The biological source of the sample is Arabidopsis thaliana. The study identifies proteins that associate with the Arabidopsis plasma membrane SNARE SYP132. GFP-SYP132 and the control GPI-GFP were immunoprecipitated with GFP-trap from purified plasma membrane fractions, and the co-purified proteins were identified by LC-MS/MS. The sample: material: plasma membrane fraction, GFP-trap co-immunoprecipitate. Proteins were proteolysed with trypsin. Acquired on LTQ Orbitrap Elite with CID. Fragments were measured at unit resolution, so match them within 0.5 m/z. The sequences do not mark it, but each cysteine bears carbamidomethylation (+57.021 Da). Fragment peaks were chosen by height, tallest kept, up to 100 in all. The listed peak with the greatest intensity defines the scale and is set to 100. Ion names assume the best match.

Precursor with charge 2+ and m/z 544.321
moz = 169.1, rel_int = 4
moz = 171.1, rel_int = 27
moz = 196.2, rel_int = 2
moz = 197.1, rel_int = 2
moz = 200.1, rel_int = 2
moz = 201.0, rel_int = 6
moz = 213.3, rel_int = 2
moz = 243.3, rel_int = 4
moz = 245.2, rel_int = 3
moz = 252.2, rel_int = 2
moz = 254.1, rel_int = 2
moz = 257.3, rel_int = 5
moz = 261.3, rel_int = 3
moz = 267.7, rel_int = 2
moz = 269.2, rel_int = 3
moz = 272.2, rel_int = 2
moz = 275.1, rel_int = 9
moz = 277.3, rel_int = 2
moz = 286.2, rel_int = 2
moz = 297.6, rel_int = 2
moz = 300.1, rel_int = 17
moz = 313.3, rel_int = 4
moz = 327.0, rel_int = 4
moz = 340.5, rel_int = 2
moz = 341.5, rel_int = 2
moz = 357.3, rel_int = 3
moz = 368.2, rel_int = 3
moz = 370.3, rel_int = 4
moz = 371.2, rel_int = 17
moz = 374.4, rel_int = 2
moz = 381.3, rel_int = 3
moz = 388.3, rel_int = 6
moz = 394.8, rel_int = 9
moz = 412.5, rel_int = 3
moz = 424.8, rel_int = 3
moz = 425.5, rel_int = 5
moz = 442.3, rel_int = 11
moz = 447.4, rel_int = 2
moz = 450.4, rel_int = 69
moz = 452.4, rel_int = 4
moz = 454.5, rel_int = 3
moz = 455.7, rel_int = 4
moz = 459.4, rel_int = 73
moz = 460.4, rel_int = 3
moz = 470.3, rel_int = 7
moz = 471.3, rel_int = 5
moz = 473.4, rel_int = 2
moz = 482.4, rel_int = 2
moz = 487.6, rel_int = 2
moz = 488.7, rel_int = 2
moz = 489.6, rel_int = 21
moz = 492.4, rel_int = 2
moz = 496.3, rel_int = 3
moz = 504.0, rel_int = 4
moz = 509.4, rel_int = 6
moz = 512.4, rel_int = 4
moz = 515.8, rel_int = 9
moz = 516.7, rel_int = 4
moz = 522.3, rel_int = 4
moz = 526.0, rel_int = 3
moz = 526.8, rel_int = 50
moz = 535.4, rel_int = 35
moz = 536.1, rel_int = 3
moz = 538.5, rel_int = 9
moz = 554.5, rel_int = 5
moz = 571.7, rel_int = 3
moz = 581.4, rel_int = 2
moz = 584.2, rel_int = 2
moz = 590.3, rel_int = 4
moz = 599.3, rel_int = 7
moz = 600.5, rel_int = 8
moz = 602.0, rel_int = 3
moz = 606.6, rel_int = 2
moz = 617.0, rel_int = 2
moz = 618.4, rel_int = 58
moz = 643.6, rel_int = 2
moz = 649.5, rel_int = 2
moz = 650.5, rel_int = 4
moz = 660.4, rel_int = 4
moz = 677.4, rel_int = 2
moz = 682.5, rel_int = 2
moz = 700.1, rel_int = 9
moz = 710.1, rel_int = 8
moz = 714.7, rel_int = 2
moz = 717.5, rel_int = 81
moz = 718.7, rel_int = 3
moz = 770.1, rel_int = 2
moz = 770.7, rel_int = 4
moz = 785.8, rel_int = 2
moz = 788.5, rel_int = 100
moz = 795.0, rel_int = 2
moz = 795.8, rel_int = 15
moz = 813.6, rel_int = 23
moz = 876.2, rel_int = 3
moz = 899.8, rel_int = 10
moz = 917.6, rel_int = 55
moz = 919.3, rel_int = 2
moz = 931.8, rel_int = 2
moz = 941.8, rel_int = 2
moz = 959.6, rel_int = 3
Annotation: 788.5 -> y7 | 717.5 -> y6 | 459.4 -> y8^2 | 450.4 -> y8-H2O^2 | 618.4 -> y5 | 917.6 -> y8 | 535.4 -> p-H2O^2 | 171.1 -> b2 | 813.6 -> b8 | 489.6 -> y4 | 371.2 -> b4 | 300.1 -> b3 | 442.3 -> a5 | 515.8 -> y9^2 | 275.1 -> y2 | 394.8 -> y7^2 | 600.5 -> y5-H2O | 470.3 -> b5 | 599.3 -> b6 | 388.3 -> y3 | 257.3 -> y2-H2O | 370.3 -> y3-H2O | 272.2 -> a3 | 581.4 -> b6-H2O
Leading candidate: GLEAVETLKK
How sure: high
Mods: none
Elemental formula: C48H86N12O16
Calculated monoisotopic mass: 1086.6285 Da
Matched intensity: 68%
Bond coverage: 8 of 9
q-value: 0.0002
Precursor neutral mass: 1086.627 Da
Order not shown by the fragments: none